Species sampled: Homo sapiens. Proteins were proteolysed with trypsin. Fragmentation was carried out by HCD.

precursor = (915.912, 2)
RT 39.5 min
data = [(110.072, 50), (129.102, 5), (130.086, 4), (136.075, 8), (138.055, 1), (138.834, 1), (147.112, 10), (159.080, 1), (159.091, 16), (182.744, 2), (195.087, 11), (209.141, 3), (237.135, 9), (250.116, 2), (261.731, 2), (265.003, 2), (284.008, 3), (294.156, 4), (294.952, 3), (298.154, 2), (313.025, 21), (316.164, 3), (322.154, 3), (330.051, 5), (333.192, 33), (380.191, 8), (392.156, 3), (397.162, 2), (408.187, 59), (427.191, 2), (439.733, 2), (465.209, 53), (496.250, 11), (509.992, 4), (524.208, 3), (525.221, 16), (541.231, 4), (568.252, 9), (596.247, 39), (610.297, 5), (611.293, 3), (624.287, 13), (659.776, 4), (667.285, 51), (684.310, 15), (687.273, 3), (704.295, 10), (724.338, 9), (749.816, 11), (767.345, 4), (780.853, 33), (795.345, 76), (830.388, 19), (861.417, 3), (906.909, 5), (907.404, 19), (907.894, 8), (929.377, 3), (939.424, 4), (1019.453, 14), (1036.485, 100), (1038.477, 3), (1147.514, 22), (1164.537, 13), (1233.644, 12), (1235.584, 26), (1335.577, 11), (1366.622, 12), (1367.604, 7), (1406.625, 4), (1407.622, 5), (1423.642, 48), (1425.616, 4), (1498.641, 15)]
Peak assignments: 110.072 = imm H, 129.102 = y_1-H2O, 130.086 = y_1-NH3, 136.075 = imm Y, 147.112 = y_1, 159.091 = imm W, 195.087 = int(HG), 209.141 = int(VH-CO), 237.135 = int(VH), 294.156 = int(VHG), 316.164 = y_2-NH3, 333.192 = y_2, 380.191 = a_3, 392.156 = int(NNY), 397.162 = int(HGMA), 408.187 = b_3, 427.191 = int(PSQN), 465.209 = b_4, 496.250 = y_3, 568.252 = a_5, 596.247 = b_5, 610.297 = y_4, 659.776 = b_12-NH3(2+), 667.285 = b_6, 704.295 = int(PSQNNY), 724.338 = y_5, 749.816 = b_13(2+), 767.345 = a_7, 780.853 = y_13(2+), 795.345 = b_7, 830.388 = y_14(2+), 906.909 = prec-H2O(2+), 907.404 = prec-NH3(2+), 939.424 = y_7, 1019.453 = y_8-NH3, 1036.485 = y_8, 1147.514 = y_9-NH3, 1164.537 = y_9, 1235.584 = y_10, 1335.577 = b_12, 1366.622 = y_11, 1406.625 = y_12-NH3, 1407.622 = y_12-NH3+i, 1423.642 = y_12, 1498.641 = b_13
Best candidate: [+42.0106]-EVHGMAQPSQNNYWK
How sure: 99%
Not ruled out: n/a
Modified residues: acetylation on the N-terminus | Molecular formula: C80H115N23O25S | Monoisotopic mass: 1829.8155 Da | Intensity explained: 85% | Bonds covered: 13 of 14 | Taxon: Homo sapiens | Order not fixed by the main ion series: S9-Q10